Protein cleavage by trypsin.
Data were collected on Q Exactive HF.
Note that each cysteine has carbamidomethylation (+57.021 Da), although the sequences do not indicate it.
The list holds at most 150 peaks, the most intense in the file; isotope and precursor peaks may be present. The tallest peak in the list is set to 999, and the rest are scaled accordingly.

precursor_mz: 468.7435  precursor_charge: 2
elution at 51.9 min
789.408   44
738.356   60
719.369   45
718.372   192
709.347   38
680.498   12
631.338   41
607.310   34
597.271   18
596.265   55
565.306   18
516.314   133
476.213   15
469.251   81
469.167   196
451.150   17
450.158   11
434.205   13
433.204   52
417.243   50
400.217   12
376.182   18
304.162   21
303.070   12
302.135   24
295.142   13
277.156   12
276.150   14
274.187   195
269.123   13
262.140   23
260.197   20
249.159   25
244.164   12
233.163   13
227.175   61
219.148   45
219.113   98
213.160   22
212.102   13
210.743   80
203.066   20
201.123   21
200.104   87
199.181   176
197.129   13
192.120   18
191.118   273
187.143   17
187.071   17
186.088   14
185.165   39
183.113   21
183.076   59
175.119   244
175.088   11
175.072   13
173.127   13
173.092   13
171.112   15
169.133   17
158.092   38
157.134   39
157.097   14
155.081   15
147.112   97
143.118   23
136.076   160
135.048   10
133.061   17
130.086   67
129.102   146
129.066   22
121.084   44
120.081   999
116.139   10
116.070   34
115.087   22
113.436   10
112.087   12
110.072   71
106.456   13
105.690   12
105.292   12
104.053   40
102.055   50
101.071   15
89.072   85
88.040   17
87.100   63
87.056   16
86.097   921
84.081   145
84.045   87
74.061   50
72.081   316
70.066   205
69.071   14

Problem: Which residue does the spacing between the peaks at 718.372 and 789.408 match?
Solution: The spacing of 71.036 matches alanine (A), whose residue mass is 71.037.

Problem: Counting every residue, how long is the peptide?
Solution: Length: 8 residues.

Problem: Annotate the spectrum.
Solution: 175.119 (y1 +R); 304.162 (y2 +E); 417.243 (y3 +L); 516.314 (y4 +V); 631.338 (y5 +D); 718.372 (y6 +S); 789.408 (y7 +A); 219.113 (b2 +FA); 158.092 (y1-NH3); 400.217 (y3-NH3); 191.118 (a2); 175.072 (internal-SD-CO); 185.165 (internal-VL-CO); 203.066 (internal-SD); 213.160 (internal-VL); 302.135 (internal-SDV); 72.081 (imm(V)); 84.045 (imm(E-H2O)); 86.097 (imm(L/I)); 88.040 (imm(D)); 102.055 (imm(E)); 112.087 (imm(R-NH3)); 120.081 (imm(F)); 87.100 (imm(L/I) isotope); 121.084 (imm(F) isotope); 192.120 (a2 isotope); 719.369 (y6 isotope)

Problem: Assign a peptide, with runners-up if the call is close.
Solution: FASDVLER
How sure: 0.99

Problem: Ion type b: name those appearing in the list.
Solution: b2.

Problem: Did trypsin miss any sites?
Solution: Zero.

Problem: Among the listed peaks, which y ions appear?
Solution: y1, y2, y3, y4, y5, y6 and y7.

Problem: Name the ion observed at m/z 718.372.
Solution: The ion y6 gives the peak at m/z 718.372; it corresponds to the last 6 residues (SDVLER), charge 1+.